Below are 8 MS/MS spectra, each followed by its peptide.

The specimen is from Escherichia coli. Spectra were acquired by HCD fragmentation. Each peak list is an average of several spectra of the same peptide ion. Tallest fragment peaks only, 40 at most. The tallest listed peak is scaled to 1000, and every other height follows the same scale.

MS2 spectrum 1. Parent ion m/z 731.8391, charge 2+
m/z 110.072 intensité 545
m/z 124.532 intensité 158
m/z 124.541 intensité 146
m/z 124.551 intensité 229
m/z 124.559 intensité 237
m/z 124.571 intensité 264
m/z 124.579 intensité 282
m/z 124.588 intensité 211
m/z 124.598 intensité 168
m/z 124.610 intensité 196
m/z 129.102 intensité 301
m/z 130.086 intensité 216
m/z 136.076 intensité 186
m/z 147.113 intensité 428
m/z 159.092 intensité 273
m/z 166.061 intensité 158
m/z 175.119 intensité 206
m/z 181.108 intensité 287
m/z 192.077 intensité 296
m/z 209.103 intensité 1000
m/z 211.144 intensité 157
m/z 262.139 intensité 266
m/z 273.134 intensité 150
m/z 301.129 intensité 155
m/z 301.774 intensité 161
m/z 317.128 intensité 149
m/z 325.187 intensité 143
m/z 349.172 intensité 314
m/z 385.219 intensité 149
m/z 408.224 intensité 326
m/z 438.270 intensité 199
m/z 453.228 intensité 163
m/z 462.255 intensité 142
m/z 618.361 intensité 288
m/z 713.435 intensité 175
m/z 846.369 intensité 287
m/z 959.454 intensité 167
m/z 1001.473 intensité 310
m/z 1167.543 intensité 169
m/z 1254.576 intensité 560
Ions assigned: 110.07 [imm(H)], 159.09 [imm(W)], 175.12 [y1+], 181.11 [a2+], 209.10 [b2+], 1167.54 [y9+], 1254.58 [y10+]
Top candidate: AHSNESEWVTFR - fairly high
Molecular formula: C64H91N19O21
Theoretical neutral mass: 1461.6637 Da
Share of listed intensity explained: 30%
Cleavages seen: 3 of 11
Order not shown by the fragments: A1-H2, N4-F11

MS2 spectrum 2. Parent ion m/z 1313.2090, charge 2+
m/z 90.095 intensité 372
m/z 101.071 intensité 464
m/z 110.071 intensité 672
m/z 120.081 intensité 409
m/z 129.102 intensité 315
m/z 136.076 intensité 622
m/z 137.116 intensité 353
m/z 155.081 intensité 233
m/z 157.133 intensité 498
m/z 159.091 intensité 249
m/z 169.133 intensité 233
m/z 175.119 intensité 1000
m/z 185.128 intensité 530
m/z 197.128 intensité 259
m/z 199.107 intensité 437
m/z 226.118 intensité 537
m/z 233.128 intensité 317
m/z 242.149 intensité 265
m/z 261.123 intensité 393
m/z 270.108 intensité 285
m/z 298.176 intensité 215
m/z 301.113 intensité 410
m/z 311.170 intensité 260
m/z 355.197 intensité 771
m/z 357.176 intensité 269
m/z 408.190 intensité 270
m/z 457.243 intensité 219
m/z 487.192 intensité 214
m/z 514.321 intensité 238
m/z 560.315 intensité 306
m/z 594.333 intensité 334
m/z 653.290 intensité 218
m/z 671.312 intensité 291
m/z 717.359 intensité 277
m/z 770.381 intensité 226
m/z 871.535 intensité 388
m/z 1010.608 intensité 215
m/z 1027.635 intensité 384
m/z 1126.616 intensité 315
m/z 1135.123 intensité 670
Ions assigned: 101.07 [imm(Q)], 157.13 [a2+], 159.09 [imm(W)], 175.12 [y1+], 185.13 [b2+], 242.15 [b3+], 301.11 [int. GDQ], 357.18 [b4+], 487.19 [int. GDQW], 560.32 [y5+], 671.31 [b6+], 770.38 [b7+], 871.54 [y8+], 1010.61 [y9-NH3+], 1027.64 [y9+], 1126.62 [y21-NH3++], 1135.12 [y21++]
Top candidate: AIGDQWVVTSGLQAGDRVIVSGLQR - fairly high
Molecular formula: C114H189N35O36
Theoretical neutral mass: 2624.4034 Da
Share of listed intensity explained: 45%
Cleavages seen: 9 of 24
Order not shown by the fragments: A1-I2, Q5-W6, V8-D16, V18-V20, S21-Q24

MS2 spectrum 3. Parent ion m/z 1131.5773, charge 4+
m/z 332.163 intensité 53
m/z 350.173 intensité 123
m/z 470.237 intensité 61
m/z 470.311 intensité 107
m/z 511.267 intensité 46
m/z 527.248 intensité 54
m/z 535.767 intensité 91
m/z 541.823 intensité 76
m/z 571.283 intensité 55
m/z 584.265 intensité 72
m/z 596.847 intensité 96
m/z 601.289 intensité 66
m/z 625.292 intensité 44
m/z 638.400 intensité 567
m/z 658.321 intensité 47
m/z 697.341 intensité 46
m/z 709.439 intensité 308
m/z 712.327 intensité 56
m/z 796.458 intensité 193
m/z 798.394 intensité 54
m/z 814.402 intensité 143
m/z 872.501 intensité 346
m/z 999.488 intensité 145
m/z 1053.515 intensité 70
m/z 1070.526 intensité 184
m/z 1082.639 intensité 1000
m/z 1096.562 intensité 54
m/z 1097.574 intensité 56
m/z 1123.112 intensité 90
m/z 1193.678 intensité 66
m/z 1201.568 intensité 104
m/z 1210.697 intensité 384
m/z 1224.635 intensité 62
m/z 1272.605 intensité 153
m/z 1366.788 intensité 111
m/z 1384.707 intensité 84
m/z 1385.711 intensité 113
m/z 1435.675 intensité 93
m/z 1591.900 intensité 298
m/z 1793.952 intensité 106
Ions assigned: 332.16 [int. YAP], 470.24 [b5+], 470.31 [y4+], 541.82 [y10++], 571.28 [b6+], 638.40 [y6+], 658.32 [b7+], 709.44 [y7+], 796.46 [y15++], 814.40 [b9+], 872.50 [y8+], 999.49 [b11+], 1070.53 [b12+], 1082.64 [y10+], 1193.68 [y11-NH3+], 1201.57 [b13+], 1210.70 [y11+], 1272.61 [b14+], 1366.79 [y13+], 1435.68 [b15+], 1591.90 [y15+], 1793.95 [y17+]
Top candidate: AAAQQTSGVNAAMAYGTDGPVAALGLQ[+0.9840]TLSDPQGVQPIYAPAPVVR - fairly high
Molecular formula: C198H316N54O65S
Theoretical neutral mass: 4522.2802 Da
Share of listed intensity explained: 78%
Cleavages seen: 18 of 45
Order not shown by the fragments: A1-Q5, G8-V9, N10-A11, G16-L29, S30-D31, P32-Q33, G34-V35, P37-I38, P41-A42, P43-R46

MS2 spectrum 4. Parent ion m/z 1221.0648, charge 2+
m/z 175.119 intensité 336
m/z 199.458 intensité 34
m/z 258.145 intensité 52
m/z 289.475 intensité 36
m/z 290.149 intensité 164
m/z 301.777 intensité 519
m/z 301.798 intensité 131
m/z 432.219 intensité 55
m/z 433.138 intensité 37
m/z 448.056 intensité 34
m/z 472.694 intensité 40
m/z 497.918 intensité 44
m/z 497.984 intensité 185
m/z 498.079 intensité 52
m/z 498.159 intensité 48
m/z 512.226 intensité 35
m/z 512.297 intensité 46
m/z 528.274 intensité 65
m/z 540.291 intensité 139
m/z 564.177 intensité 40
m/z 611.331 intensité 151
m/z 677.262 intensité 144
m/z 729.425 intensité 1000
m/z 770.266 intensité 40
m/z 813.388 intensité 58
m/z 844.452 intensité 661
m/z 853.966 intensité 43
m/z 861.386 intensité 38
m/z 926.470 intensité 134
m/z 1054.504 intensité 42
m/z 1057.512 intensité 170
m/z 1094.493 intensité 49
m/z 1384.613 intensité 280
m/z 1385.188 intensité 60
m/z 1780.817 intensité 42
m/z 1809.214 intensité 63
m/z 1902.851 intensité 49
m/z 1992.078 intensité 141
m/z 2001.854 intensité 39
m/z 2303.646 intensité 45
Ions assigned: 258.15 [y2-NH3+], 290.15 [b3+], 512.30 [a5+], 540.29 [b5+], 611.33 [b6+], 813.39 [b8+], 926.47 [b9+], 1057.51 [b10+], 1384.61 [y12+], 1780.82 [b16+]
Top candidate: AAFLHASDIMPHTEC[+57.0215]VAGEEQK - fairly high
Molecular formula: C104H161N29O35S2
Theoretical neutral mass: 2440.1151 Da
Share of listed intensity explained: 23%
Cleavages seen: 7 of 21
Order not shown by the fragments: A1-F3, L4-H5, S7-D8, P11-V16, A17-K22

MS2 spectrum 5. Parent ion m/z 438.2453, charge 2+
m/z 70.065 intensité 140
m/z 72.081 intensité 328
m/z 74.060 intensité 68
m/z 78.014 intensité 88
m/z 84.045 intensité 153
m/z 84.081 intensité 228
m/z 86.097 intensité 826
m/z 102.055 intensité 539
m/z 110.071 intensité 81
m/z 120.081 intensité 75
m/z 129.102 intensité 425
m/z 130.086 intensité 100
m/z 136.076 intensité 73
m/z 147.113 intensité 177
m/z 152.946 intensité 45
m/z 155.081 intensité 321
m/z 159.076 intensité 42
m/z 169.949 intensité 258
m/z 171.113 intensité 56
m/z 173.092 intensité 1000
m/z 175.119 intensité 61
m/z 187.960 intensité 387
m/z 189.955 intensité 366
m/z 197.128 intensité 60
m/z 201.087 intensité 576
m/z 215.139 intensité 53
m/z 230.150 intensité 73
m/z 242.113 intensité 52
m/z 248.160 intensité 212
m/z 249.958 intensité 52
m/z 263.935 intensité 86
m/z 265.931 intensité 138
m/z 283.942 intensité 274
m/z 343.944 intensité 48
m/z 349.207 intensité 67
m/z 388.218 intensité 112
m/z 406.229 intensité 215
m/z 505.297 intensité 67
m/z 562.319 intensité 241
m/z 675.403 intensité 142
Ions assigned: 72.08 [imm(V)], 74.06 [imm(T)], 84.05 [imm(E-H2O)], 84.08 [imm(K-NH3)], 86.10 [imm(L/I)], 102.06 [imm(E)], 129.10 [y1-H2O+], 130.09 [y1-NH3+], 147.11 [y1+], 159.08 [int. GT], 171.11 [int. LG], 173.09 [a2+], 201.09 [b2+], 230.15 [y2-H2O+], 248.16 [y2+], 349.21 [y3+], 388.22 [y4-H2O+], 406.23 [y4+], 505.30 [y5+], 562.32 [y6+], 675.40 [y7+]
Top candidate: AELGVGTTK - high
Molecular formula: C37H66N10O14
Theoretical neutral mass: 874.4760 Da
Share of listed intensity explained: 68%
Cleavages seen: 7 of 8
Order not shown by the fragments: A1-E2

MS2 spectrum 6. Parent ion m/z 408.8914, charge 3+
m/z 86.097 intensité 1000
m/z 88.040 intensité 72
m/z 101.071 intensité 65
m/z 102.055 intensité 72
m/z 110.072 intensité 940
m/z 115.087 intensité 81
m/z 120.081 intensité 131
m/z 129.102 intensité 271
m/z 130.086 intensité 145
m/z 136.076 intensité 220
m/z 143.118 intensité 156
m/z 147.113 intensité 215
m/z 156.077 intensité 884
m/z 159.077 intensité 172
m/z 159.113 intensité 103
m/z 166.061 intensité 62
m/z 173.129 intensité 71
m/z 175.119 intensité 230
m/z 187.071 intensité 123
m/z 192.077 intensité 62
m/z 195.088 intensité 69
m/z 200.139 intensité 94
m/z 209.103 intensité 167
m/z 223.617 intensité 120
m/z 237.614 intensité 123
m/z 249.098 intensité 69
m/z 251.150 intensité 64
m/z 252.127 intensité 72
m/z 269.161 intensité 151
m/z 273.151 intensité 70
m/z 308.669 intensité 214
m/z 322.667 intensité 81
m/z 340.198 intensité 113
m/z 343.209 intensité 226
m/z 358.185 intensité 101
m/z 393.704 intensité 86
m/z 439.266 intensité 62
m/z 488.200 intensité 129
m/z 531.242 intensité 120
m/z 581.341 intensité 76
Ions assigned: 86.10 [imm(L/I)], 101.07 [imm(Q)], 110.07 [imm(H)], 156.08 [y1+], 195.09 [int. HG], 209.10 [b2+], 237.61 [b4++], 251.15 [y2-H2O+], 269.16 [y2+], 322.67 [b6++], 340.20 [y3+], 358.19 [b7++], 393.70 [b8++], 439.27 [y4+], 531.24 [b5+], 581.34 [y6+]
Top candidate: AHQHGIAAVALH - high
Molecular formula: C54H85N19O14
Theoretical neutral mass: 1223.6523 Da
Share of listed intensity explained: 56%
Cleavages seen: 9 of 11
Order not shown by the fragments: A1-H2, Q3-H4

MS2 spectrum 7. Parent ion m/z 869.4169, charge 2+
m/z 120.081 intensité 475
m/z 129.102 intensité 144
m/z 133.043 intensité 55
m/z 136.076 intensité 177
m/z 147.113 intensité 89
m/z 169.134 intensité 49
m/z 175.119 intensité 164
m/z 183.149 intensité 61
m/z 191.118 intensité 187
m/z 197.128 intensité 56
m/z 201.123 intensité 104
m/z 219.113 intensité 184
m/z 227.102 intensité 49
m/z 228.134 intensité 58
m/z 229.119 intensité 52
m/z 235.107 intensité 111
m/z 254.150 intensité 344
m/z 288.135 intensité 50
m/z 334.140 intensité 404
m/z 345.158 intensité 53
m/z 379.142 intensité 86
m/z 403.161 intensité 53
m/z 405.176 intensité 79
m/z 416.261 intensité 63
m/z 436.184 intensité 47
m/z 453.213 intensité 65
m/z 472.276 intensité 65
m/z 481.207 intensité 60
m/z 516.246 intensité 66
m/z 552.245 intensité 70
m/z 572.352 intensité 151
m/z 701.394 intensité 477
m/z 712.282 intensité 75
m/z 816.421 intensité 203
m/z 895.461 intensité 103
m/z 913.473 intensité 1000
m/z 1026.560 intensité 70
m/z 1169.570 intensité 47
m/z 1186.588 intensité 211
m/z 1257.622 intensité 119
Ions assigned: 120.08 [imm(F)], 133.04 [imm(C(cam))], 175.12 [y1+], 191.12 [a2+], 219.11 [b2+], 334.14 [b3+], 345.16 [int. AC[+57.0215]L], 379.14 [int. FAC[+57.0215]], 416.26 [y4+], 453.21 [a4+], 481.21 [b4+], 552.25 [b5+], 572.35 [y6+], 701.39 [y7+], 712.28 [b6+], 816.42 [y8+], 895.46 [y9-H2O+], 913.47 [y9+], 1026.56 [y10+], 1169.57 [y11-NH3+], 1186.59 [y11+], 1257.62 [y12+]
Top candidate: AFDFAC[+57.0215]LPN[+0.9840]EGVGLAR - high
Molecular formula: C77H116N20O24S
Theoretical neutral mass: 1736.8192 Da
Share of listed intensity explained: 72%
Cleavages seen: 11 of 15
Order not shown by the fragments: A1-F2, G11-V12, G13-A15

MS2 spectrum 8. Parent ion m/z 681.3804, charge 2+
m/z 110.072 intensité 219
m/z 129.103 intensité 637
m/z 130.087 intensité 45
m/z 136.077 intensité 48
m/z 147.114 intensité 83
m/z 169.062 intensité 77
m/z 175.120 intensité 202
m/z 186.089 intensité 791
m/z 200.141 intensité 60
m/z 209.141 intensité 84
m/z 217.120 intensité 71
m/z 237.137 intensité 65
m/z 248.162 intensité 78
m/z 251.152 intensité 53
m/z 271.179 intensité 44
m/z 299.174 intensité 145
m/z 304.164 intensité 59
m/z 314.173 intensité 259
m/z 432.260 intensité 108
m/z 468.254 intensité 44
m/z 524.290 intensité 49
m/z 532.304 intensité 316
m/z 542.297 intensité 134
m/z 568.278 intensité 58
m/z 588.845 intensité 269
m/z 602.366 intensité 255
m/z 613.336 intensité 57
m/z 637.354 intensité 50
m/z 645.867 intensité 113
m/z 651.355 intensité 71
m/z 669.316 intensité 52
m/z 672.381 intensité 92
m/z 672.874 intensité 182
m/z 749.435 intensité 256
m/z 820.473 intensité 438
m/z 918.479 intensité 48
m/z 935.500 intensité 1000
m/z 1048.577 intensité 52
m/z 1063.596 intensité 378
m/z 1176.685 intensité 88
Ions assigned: 169.06 [b2-NH3+], 175.12 [y1+], 186.09 [b2+], 271.18 [a3+], 299.17 [b3+], 304.16 [y2+], 432.26 [y3+], 468.25 [y8++], 524.29 [b5-H2O+], 532.30 [y9++], 542.30 [b5+], 588.85 [y10++], 602.37 [y5+], 613.34 [b6+], 637.35 [y11-NH3++], 645.87 [y11++], 672.38 [prec-H2O++], 672.87 [prec-NH3++], 749.44 [y6+], 820.47 [y7+], 918.48 [y8-NH3+], 935.50 [y8+], 1063.60 [y9+], 1176.69 [y10+]
Top candidate: ANLKDAFGIKER - high
Molecular formula: C60H100N18O18
Theoretical neutral mass: 1360.7463 Da
Share of listed intensity explained: 73%
Cleavages seen: 10 of 11
Order not shown by the fragments: G8-I9